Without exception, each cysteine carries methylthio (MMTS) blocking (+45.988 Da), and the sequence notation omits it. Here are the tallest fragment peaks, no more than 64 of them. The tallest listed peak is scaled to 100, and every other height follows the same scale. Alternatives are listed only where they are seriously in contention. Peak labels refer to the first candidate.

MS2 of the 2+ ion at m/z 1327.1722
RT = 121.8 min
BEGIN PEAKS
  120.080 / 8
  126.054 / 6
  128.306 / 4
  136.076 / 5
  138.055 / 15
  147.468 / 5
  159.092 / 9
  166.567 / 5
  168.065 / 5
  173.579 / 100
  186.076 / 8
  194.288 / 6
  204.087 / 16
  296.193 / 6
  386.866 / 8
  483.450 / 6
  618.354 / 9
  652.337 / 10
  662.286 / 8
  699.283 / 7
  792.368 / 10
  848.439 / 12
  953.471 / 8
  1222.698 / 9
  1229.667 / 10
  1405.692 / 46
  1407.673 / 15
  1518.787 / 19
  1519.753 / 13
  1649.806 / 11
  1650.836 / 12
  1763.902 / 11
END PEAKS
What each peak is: 652.337 -> y5; 1405.692 -> y11; 1518.787 -> y12 +L; 1649.806 -> y13 +M; 792.368 -> b7; 136.076 -> imm. Y; 159.092 -> imm. W
Possible sequences:
* ASYIEDLVLMLPQNIWDNLYSR (prob. 0.60)
Observed mass: 2652.330 Da

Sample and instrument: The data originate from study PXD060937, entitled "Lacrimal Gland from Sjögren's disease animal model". Species of origin: Mus musculus. Conditions of this sample: material: lacrimal gland; strain: NOR/LtJ (NOD-derived); health: Sjögren's disease model (dry eye); time: 38 weeks of age; extract: urea lysate, S-Trap tryptic digest. The proteins had been digested by trypsin. Fragmentation by HCD; spectra measured on Orbitrap Fusion ETD.